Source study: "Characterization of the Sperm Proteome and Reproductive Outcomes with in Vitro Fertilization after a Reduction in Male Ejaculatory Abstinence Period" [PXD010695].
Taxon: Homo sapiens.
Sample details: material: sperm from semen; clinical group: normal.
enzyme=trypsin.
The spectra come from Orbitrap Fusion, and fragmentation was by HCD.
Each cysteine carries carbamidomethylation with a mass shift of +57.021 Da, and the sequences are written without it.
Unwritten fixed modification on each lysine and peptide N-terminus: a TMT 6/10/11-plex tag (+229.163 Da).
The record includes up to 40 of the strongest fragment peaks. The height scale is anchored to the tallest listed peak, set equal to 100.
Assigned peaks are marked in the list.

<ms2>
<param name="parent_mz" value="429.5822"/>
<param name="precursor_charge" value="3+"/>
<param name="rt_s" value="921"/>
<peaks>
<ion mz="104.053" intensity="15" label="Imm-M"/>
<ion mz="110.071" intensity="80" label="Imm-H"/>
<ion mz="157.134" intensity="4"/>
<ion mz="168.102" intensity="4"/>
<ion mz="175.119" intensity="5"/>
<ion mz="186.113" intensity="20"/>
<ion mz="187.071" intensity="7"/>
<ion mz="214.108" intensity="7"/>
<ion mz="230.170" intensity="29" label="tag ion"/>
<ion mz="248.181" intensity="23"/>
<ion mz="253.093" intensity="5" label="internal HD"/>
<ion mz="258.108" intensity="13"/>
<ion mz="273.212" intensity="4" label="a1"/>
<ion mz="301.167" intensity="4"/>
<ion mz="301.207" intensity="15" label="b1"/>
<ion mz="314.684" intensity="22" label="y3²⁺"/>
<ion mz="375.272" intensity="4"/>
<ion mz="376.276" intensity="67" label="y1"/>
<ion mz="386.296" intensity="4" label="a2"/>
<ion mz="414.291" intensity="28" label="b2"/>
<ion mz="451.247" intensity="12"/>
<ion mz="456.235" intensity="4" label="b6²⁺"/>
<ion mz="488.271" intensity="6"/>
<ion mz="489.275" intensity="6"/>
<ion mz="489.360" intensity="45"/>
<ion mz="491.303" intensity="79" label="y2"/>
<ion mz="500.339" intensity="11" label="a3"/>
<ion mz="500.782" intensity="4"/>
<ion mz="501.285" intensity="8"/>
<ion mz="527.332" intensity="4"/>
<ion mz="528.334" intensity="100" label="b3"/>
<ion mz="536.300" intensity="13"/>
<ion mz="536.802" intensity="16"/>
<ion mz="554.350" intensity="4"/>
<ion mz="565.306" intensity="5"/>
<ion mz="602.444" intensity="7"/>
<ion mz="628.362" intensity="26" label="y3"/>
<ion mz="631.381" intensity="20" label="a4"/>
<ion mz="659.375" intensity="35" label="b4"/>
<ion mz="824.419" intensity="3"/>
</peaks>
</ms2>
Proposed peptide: ALNMHDK
Confidence: firm
Not ruled out: n/a
Mods: only the fixed ones
Calculated monoisotopic mass: 1285.7218 Da
Mass error: +2.3 ppm
Matched intensity: 71%
Backbone bonds with an ion: 6 of 6
Order not shown by the fragments: none